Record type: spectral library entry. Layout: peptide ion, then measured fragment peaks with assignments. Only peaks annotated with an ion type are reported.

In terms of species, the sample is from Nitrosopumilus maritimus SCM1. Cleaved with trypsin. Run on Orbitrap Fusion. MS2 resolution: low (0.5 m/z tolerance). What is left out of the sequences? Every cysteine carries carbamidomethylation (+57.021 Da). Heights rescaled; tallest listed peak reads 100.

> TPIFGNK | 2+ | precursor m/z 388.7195
(120.14 11.5) <imm F>
(129.11 49.2) <y1-H2O>
(147.20 26.3) <y1>
(171.18 37.2) <a2>
(199.15 28.8) <b2>
(233.20 9.1) <y4^2>
(243.16 8.5) <y2-H2O>
(244.16 11.2) <y2-NH3>
(261.21 24.8) <y2>
(318.22 35.9) <y3>
(338.26 49.0) <y6^2>
(448.24 7.8) <y4-NH3>
(465.29 100.0) <y4>
(466.26 19.7) <y4 M+1>
(578.40 55.3) <y5>
(579.35 15.2) <y5 M+1>
(675.40 18.0) <y6>
(676.41 7.3) <y6 M+1>
Posterior probability: 99%

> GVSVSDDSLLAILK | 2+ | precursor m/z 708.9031
(129.10 33.0) <a2>
(147.09 8.2) <y1>
(157.03 20.5) <b2>
(226.10 26.4) <b3-H2O>
(244.12 24.6) <b3>
(260.20 11.9) <y2>
(315.24 5.0) <a4>
(325.20 18.2) <b4-H2O>
(373.27 9.5) <y3>
(444.34 15.9) <y4>
(557.41 10.7) <y5>
(670.48 5.7) <y6>
(700.01 5.7) <precursor-H2O^2>
(757.53 9.5) <y7>
(872.57 11.3) <y8>
(873.54 6.6) <y8 M+1>
(987.62 25.2) <y9>
(988.59 9.4) <y9 M+1>
(1074.68 100.0) <y10>
(1075.68 57.0) <y10 M+1>
(1173.69 12.0) <y11>
(1174.73 7.2) <y11 M+1>
(1260.78 19.9) <y12>
(1261.74 12.2) <y12 M+1>
Posterior probability: 99%

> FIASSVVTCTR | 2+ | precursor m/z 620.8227
(175.20 4.7) <y1>
(233.17 64.6) <a2>
(261.20 31.3) <b2>
(332.23 7.0) <b3>
(401.31 3.5) <b4-H2O>
(436.29 3.9) <y3>
(537.32 15.2) <y4>
(538.34 5.9) <y4 M+1>
(636.35 26.1) <y5>
(637.36 8.7) <y5 M+1>
(735.40 16.3) <y6>
(736.46 5.3) <y6 M+1>
(822.46 22.5) <y7>
(823.51 6.2) <y7 M+1>
(909.53 30.1) <y8>
(910.54 14.3) <y8 M+1>
(962.59 5.7) <y9-H2O>
(980.55 100.0) <y9>
(981.54 46.5) <y9 M+1>
Posterior probability: 99%